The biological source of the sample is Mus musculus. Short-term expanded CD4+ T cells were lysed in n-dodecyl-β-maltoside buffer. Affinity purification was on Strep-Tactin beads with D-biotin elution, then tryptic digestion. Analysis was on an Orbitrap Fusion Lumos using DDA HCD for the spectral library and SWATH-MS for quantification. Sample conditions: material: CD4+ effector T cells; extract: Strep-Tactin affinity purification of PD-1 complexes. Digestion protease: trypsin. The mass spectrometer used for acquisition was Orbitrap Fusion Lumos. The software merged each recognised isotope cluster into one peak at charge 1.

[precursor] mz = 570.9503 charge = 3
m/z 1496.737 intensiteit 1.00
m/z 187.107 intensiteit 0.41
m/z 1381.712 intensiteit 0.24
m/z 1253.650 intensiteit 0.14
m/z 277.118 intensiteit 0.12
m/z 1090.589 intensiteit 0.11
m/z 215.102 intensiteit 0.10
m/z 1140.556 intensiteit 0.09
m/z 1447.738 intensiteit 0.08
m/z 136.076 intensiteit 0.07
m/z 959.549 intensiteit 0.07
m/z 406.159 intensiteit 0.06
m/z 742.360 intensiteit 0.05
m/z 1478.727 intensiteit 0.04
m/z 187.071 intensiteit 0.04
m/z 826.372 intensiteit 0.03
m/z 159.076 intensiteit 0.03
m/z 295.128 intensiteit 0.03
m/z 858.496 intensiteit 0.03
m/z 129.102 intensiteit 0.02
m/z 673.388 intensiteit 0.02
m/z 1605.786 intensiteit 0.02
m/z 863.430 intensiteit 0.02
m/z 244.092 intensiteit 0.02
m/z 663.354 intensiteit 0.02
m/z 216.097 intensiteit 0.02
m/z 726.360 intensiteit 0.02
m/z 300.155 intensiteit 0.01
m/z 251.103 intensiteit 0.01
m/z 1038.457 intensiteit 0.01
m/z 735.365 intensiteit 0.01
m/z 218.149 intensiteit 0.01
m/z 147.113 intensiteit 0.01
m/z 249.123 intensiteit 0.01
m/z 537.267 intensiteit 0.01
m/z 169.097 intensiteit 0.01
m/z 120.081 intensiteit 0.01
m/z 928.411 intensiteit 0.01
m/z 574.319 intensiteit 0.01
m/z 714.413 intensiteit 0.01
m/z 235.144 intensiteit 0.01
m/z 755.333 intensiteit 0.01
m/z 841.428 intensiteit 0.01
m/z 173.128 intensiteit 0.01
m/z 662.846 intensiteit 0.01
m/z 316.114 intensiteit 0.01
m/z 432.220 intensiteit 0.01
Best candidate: DVDGAYMTK[Carbamidomethyl]VDLQAK
Match confidence: 90%
Also possible: none in contention
Mods: carbamidomethylation on K9
Precursor mass error: -0.2 ppm
Intensity explained: 75%
Backbone bonds with an ion: 11 of 14
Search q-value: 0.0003
Source protein: Keratin, type II cytoskeletal 1 (KRT1, P04264)
Position in protein: 290-304
Protein's organism: Homo sapiens
Explained peaks: 147.113 is y1 | 218.149 is y2 | 574.319 is y5 | 673.388 is y6 | 858.496 is y7 | 959.549 is y8 | 1090.589 is y9 | 1253.650 is y10 | 662.846 is y11²⁺ | 1381.712 is y12 | 1496.737 is y13 | 215.102 is b2 | 1038.457 is b9 | 129.102 is y1-H2O | 1478.727 is y13-H2O | 187.107 is a2 | 244.092 is int. DGA | 136.076 is immonium Y | 663.354 is y11²⁺ 13C